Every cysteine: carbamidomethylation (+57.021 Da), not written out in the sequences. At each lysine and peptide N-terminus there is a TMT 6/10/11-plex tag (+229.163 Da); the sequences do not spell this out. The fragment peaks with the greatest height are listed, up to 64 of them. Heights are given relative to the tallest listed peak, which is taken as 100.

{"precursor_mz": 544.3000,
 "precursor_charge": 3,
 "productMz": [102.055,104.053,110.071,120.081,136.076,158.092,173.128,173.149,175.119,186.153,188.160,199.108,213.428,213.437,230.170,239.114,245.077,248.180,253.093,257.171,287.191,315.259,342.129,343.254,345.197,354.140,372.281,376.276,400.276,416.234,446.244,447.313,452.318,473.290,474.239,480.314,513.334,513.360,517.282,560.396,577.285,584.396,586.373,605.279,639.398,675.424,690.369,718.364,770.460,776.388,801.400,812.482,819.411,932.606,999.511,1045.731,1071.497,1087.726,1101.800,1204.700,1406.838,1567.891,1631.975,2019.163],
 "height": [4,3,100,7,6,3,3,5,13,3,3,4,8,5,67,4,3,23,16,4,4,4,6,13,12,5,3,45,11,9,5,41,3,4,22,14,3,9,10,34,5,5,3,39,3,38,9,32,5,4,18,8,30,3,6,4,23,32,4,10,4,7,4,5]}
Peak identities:
  102.055 imm. E
  104.053 imm. M
  110.071 imm. H
  230.170 cleaved tag
  239.114 TH internal
  253.093 HD internal
  345.197 b1
  354.140 THD internal
  376.276 y1
  446.244 a2
  447.313 y2
  474.239 b2
  560.396 y3
  577.285 a3
  605.279 b3
  675.424 y4
  690.369 a4
  718.364 b4
  801.400 b5-18
  812.482 y5
  819.411 b5
  1071.497 b7
Assignment: DEMLTHDIAK - high
Mods: only the fixed ones | Share of listed intensity explained: 66% | From protein: EH domain-containing protein 2 (EHD2, Q9NZN4) | Taxon: Homo sapiens | Neutral mass: 1629.878 Da | Termini: one end was not made by the enzyme | Stretches of unproven order: none

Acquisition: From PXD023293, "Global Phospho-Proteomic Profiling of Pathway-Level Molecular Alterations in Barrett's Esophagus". The biological source of the sample is Homo sapiens. The digest was prepared with trypsin. Spectra were acquired on Q Exactive HF-X. Charge deconvolution was applied to those fragments whose charge was readable.